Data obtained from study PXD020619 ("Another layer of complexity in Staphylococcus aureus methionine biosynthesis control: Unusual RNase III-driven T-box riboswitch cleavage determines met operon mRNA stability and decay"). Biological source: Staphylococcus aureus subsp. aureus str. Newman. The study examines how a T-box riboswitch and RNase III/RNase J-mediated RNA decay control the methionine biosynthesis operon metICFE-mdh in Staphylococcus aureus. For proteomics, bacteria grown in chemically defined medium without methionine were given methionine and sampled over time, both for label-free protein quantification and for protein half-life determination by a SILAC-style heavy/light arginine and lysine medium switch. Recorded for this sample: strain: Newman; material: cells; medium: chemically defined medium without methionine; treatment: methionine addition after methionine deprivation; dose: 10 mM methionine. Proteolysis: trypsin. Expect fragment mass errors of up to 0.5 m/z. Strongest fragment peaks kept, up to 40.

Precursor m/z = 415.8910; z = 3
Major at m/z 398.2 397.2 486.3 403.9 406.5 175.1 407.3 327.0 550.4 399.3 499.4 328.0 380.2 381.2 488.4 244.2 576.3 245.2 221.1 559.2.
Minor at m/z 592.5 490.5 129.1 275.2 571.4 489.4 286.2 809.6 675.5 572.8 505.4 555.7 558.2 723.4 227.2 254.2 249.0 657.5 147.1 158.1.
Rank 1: TFKGHVADDKK
Conf.: near certain, 99%
PTMs: none
Theoretical neutral mass: 1244.6513 Da
Mass error: -0.1 ppm
Explained intensity: 36%
Bond coverage: 8 of 10
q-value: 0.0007
Source protein: Small ribosomal subunit protein uS19 (rpsS, A6QJ88)
Position in protein: 79-89
Protein's organism: Staphylococcus aureus
Neutral mass: 1244.651 Da
Order not shown by the fragments: K3-G4
Fragment matches: 129.1 = y1-H2O | 147.1 = y1 | 221.1 = a2 | 249.0 = b2 | 275.2 = y2 | 286.2 = b5²⁺ | 406.5 = y7²⁺ | 486.3 = b9²⁺ | 490.5 = y9-H2O²⁺ | 499.4 = y9²⁺ | 505.4 = y4 | 550.4 = b10²⁺ | 571.4 = b5 | 572.8 = y10²⁺ | 576.3 = y5 | 657.5 = y6-H2O | 675.5 = y6 | 723.4 = b7-H2O